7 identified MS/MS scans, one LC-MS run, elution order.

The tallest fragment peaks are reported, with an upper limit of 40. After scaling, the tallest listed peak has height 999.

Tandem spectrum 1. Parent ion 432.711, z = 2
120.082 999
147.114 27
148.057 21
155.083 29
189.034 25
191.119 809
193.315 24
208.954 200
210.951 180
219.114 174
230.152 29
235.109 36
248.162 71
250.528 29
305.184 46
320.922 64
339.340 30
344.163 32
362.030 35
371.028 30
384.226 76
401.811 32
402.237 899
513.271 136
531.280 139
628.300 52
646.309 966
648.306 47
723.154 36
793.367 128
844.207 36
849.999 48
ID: AFDEPGTK
Probability correct: 99%
Modifications: none
Molecular formula: C38H57N9O14
Backbone bonds with an ion: 6 of 7
From protein: Beta-Ala-His dipeptidase (CNDP1, Q96KN2)
Protein positions: 355-362
Order taken from the database: A1-F2
Explained peaks:
120.082 999 imm F
147.114 27 y1
148.057 21 unknown
155.083 29 int(PG)
189.034 25 unknown
191.119 809 a2
193.315 24 unknown
208.954 200 unknown
210.951 180 unknown
219.114 174 b2
230.152 29 y2-H2O
235.109 36 unknown
248.162 71 y2
250.528 29 unknown
305.184 46 y3
320.922 64 unknown
339.340 30 unknown
344.163 32 unknown
362.030 35 unknown
371.028 30 unknown
384.226 76 y4-H2O
401.811 32 unknown
402.237 899 y4
513.271 136 y5-H2O
531.280 139 y5
628.300 52 y6-H2O
646.309 966 y6
648.306 47 unknown
723.154 36 unknown
793.367 128 unknown
844.207 36 unknown
849.999 48 unknown

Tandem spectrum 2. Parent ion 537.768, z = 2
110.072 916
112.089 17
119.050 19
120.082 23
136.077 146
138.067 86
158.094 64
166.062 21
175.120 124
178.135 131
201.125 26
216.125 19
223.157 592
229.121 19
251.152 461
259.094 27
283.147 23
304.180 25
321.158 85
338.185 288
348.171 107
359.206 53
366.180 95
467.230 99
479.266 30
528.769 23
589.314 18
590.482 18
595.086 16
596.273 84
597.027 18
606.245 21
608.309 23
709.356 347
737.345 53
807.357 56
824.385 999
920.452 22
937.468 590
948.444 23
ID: HLDLEEYR
Probability correct: 99%
Modifications: none
Molecular formula: C47H71N13O16
Backbone bonds with an ion: 7 of 7
From protein: Beta-Ala-His dipeptidase (CNDP1, Q96KN2)
Protein positions: 314-321
Order taken from the database: none
Explained peaks:
110.072 916 imm H
112.089 17 imm R-NH3
119.050 19 unknown
120.082 23 unknown
136.077 146 imm Y
138.067 86 unknown
158.094 64 y1-NH3
166.062 21 unknown
175.120 124 y1
178.135 131 unknown
201.125 26 int(LD-CO)
216.125 19 unknown
223.157 592 a2
229.121 19 int(LD)
251.152 461 b2
259.094 27 int(EE)
283.147 23 unknown
304.180 25 unknown
321.158 85 y2-NH3
338.185 288 y2
348.171 107 b3-H2O
359.206 53 unknown
366.180 95 b3
467.230 99 y3
479.266 30 b4
528.769 23 unknown
589.314 18 unknown
590.482 18 unknown
595.086 16 unknown
596.273 84 y4
597.027 18 unknown
606.245 21 unknown
608.309 23 b5
709.356 347 y5
737.345 53 b6
807.357 56 y6-NH3
824.385 999 y6
920.452 22 unknown
937.468 590 y7
948.444 23 unknown

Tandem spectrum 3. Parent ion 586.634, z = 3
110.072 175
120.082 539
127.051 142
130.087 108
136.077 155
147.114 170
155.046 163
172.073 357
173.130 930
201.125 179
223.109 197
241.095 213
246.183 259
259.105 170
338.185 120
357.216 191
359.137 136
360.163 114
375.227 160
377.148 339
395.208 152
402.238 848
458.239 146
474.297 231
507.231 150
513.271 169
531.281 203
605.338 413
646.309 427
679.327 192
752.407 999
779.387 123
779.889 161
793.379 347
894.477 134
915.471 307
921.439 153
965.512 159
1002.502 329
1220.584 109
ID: SLSIHGIEGAFDEPGTK
Probability correct: 99%
Modifications: none
Molecular formula: C77H120N20O27
Backbone bonds with an ion: 10 of 16
From protein: Beta-Ala-His dipeptidase (CNDP1, Q96KN2)
Protein positions: 346-362
Order taken from the database: S1-L2, S3-I4, G6-E8, P14-T16
Explained peaks:
110.072 175 imm H
120.082 539 imm F
127.051 142 unknown
130.087 108 y1-NH3
136.077 155 unknown
147.114 170 y1
155.046 163 unknown
172.073 357 unknown
173.130 930 a2
201.125 179 b2
223.109 197 unknown
241.095 213 unknown
246.183 259 unknown
259.105 170 unknown
338.185 120 int(SIH)
357.216 191 unknown
359.137 136 unknown
360.163 114 unknown
375.227 160 unknown
377.148 339 unknown
395.208 152 int(SIHG)
402.238 848 y4
458.239 146 unknown
474.297 231 unknown
507.231 150 unknown
513.271 169 y5-H2O
531.281 203 y5
605.338 413 unknown
646.309 427 y6
679.327 192 y13++
752.407 999 unknown
779.387 123 y15++
779.889 161 y15++ isotope
793.379 347 y7
894.477 134 b9
915.471 307 unknown
921.439 153 y9
965.512 159 b10
1002.502 329 unknown
1220.584 109 y12

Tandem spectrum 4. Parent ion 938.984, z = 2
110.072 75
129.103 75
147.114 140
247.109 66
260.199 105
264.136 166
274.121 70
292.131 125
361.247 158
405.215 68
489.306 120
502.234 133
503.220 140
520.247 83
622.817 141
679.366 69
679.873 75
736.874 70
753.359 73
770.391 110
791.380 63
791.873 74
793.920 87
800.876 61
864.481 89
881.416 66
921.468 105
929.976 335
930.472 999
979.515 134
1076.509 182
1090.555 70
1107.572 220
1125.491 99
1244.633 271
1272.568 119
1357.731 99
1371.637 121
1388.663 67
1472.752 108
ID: QYIDLHQDEFVQTLK
Probability correct: 99%
Modifications: none
Molecular formula: C85H129N21O27
Backbone bonds with an ion: 11 of 14
From protein: Beta-Ala-His dipeptidase (CNDP1, Q96KN2)
Protein positions: 40-54
Order taken from the database: Q1-Y2, E9-V11
Explained peaks:
110.072 75 imm H
129.103 75 y1-H2O
147.114 140 y1
247.109 66 unknown
260.199 105 y2
264.136 166 a2
274.121 70 b2-H2O
292.131 125 b2
361.247 158 y3
405.215 68 b3
489.306 120 y4
502.234 133 b4-H2O
503.220 140 b4-NH3
520.247 83 b4
622.817 141 y10++
679.366 69 y11++
679.873 75 y11++ isotope
736.874 70 y12++
753.359 73 b6-NH3
770.391 110 b6
791.380 63 unknown
791.873 74 unknown
793.920 87 unknown
800.876 61 b13-NH3++
864.481 89 y7
881.416 66 b7-NH3
921.468 105 unknown
929.976 335 prec-H2O++
930.472 999 prec-NH3++
979.515 134 y8
1076.509 182 unknown
1090.555 70 y9-NH3
1107.572 220 y9
1125.491 99 b9-NH3
1244.633 271 y10
1272.568 119 b10-NH3
1357.731 99 y11
1371.637 121 b11-NH3
1388.663 67 b11
1472.752 108 y12

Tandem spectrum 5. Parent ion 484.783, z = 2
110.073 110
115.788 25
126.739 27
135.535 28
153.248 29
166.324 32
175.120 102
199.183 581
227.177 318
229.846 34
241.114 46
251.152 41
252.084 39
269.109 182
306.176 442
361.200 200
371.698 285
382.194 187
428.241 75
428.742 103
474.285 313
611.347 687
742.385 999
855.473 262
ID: ILMHLWR
Probability correct: 99%
Modifications: none
Molecular formula: C46H73N13O8S
Backbone bonds with an ion: 6 of 6
From protein: Beta-Ala-His dipeptidase (CNDP1, Q96KN2)
Protein positions: 337-343
Order taken from the database: none
Explained peaks:
110.073 110 imm H
115.788 25 unknown
126.739 27 unknown
135.535 28 unknown
153.248 29 unknown
166.324 32 unknown
175.120 102 y1
199.183 581 a2
227.177 318 b2
229.846 34 unknown
241.114 46 int(MH-CO)
251.152 41 int(HL)
252.084 39 unknown
269.109 182 int(MH)
306.176 442 y4++
361.200 200 y2
371.698 285 y5++
382.194 187 int(LMH)
428.241 75 y6++
428.742 103 unknown
474.285 313 y3
611.347 687 y4
742.385 999 y5
855.473 262 y6

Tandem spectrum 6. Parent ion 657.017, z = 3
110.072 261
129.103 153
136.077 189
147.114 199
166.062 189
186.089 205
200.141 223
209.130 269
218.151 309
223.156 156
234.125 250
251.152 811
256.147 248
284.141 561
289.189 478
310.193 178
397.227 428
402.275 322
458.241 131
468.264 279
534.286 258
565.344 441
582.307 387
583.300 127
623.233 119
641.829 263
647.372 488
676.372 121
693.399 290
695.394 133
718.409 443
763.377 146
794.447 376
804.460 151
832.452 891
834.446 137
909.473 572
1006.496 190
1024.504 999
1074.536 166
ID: LHPWIANIDDTQYLAAK
Probability correct: 99%
Modifications: none
Molecular formula: C91H137N23O26
Backbone bonds with an ion: 14 of 16
From protein: Beta-Ala-His dipeptidase (CNDP1, Q96KN2)
Protein positions: 415-431
Order taken from the database: L1-H2, P3-W4
Explained peaks:
110.072 261 imm H
129.103 153 y1-H2O
136.077 189 imm Y
147.114 199 y1
166.062 189 unknown
186.089 205 int(AN)
200.141 223 y2-H2O
209.130 269 unknown
218.151 309 y2
223.156 156 a2
234.125 250 unknown
251.152 811 b2
256.147 248 int(PW-CO)
284.141 561 int(PW)
289.189 478 y3
310.193 178 unknown
397.227 428 int(PWI)
402.275 322 y4
458.241 131 unknown
468.264 279 int(PWIA)
534.286 258 b4
565.344 441 y5
582.307 387 int(PWIAN)
583.300 127 unknown
623.233 119 unknown
641.829 263 unknown
647.372 488 b5
676.372 121 y6-NH3
693.399 290 y6
695.394 133 int(PWIANI)
718.409 443 b6
763.377 146 unknown
794.447 376 y7
804.460 151 a7
832.452 891 b7
834.446 137 unknown
909.473 572 y8
1006.496 190 y9-H2O
1024.504 999 y9
1074.536 166 unknown

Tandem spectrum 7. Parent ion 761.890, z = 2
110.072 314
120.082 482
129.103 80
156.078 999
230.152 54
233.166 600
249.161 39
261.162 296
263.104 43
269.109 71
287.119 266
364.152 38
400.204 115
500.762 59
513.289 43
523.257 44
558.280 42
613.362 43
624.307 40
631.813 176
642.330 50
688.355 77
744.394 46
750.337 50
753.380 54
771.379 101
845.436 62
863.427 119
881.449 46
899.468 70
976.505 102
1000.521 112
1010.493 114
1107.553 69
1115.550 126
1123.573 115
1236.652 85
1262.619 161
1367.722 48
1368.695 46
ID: FLFDTKEEILMH
Probability correct: 99%
Modifications: none
Molecular formula: C71H107N15O20S
Backbone bonds with an ion: 11 of 11
From protein: Beta-Ala-His dipeptidase (CNDP1, Q96KN2)
Protein positions: 329-340
Order taken from the database: none
Explained peaks:
110.072 314 imm H
120.082 482 imm F
129.103 80 unknown
156.078 999 y1
230.152 54 int(TK)
233.166 600 a2
249.161 39 unknown
261.162 296 b2
263.104 43 int(FD)
269.109 71 y2-H2O
287.119 266 y2
364.152 38 int(FDT)
400.204 115 y3
500.762 59 y8++
513.289 43 y4
523.257 44 b4
558.280 42 y9++
613.362 43 unknown
624.307 40 b5
631.813 176 y10++
642.330 50 y5
688.355 77 y11++
744.394 46 unknown
750.337 50 unknown
753.380 54 prec-NH3++
771.379 101 y6
845.436 62 unknown
863.427 119 b7-H2O
881.449 46 b7
899.468 70 y7
976.505 102 unknown
1000.521 112 y8
1010.493 114 b8
1107.553 69 unknown
1115.550 126 y9
1123.573 115 b9
1236.652 85 b10
1262.619 161 y10
1367.722 48 unknown
1368.695 46 unknown

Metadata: Origin (species): Homo sapiens. Ions fragmented via HCD.